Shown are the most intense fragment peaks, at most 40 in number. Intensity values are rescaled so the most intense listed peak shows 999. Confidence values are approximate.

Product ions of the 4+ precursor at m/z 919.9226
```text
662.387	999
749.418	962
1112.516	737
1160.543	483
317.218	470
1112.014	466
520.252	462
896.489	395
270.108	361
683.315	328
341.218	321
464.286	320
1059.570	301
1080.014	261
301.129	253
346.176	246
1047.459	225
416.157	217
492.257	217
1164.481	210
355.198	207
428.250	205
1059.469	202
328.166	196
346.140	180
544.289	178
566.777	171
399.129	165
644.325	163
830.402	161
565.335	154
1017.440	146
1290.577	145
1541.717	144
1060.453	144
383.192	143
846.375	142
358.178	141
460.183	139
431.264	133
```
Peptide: LNISSEWNDFTFPGDIHYYNGM[Oxidation]YFSPTFIGK
How sure: 0.90
Molecular formula: C173H234N38O50S | Explained intensity: 70% | Bond coverage: 12 of 30 | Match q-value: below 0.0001 | Taxon: Aliivibrio salmonicida | Neutral mass: 3675.661 Da | Stretches of unproven order: L1-I3, S5-E6, N8-D9, F10-F12, P13-Y23, I29-K31
Fragment annotation:
662.387,y(6)
749.418,y(7)
1112.516,y(19)++ iso1
317.218,y(3)
1112.014,y(19)++
520.252,internal PGDIH
896.489,y(8)
270.108,internal PGD
683.315,internal PGDIHY
341.218,b(3)
464.286,y(4)
1080.014,y(19)-CH4SO++
301.129,internal WN
346.176,internal TFP
416.157,internal WND
428.250,b(4)
1059.469,b(9)
328.166,internal TFP-H2O
644.325,b(6)
830.402,b(7)
565.335,y(5)
383.192,internal PGDI

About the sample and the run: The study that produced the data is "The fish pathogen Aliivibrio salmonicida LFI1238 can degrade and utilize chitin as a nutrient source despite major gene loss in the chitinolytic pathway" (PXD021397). The biological material was derived from Aliivibrio salmonicida LFI1238. Sample conditions: strain: LFI1238; medium: minimal medium with 1% beta-chitin as sole carbon source; time: mid-exponential phase. Proteins were proteolysed with trypsin. Fragmentation: HCD; instrument: Q Exactive.